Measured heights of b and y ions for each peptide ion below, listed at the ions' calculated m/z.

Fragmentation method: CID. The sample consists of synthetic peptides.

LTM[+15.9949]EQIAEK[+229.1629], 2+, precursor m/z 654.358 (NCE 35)
345.223: 0.01 y4^2
362.174: 0.01 b3
376.276: 0.46 y1
473.774: 0.07 y6^2
491.217: 0.12 b4
505.318: 0.41 y2
547.292: 0.41 y7^2
576.355: 1.00 y3
597.815: 0.12 y8^2
619.276: 0.28 b5
689.440: 0.32 y4
732.360: 0.43 b6
803.397: 0.14 b7
817.498: 0.13 y5
932.439: 0.16 b8
946.541: 0.11 y6

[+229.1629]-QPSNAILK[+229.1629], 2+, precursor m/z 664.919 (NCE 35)
358.229: 0.51 b1
376.276: 0.16 y1
437.782: 0.01 y6^2
455.282: 0.02 b2
486.308: 0.06 y7^2
489.360: 0.16 y2
542.314: 0.02 b3
602.444: 0.10 y3
656.357: 0.32 b4
673.481: 0.06 y4
727.394: 0.07 b5
787.524: 0.06 y5
840.478: 0.10 b6
874.556: 0.04 y6
953.562: 0.12 b7
971.609: 1.00 y7

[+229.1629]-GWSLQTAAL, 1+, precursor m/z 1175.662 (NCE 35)
473.271: 0.06 b2
560.303: 0.14 b3
673.387: 0.19 b4
801.446: 0.48 b5
902.493: 0.46 b6
973.530: 0.79 b7
1044.568: 1.00 b8

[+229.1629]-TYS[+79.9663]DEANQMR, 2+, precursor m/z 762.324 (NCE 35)
306.159: 0.06 y2
331.218: 0.10 b1
374.674: 0.04 y6^2
432.187: 0.02 y7^2
434.218: 0.09 y3
494.281: 0.13 b2
515.687: 0.02 y8^2
548.261: 0.20 y4
597.218: 0.14 y9^2
619.298: 0.53 y5
661.280: 0.13 b3
748.341: 1.00 y6
776.307: 0.37 b4
863.368: 0.51 y7
905.349: 0.24 b5
976.386: 0.12 b6
1030.366: 0.07 y8
1090.429: 0.08 b7
1193.429: 0.05 y9
1218.488: 0.04 b8
1349.528: 0.09 b9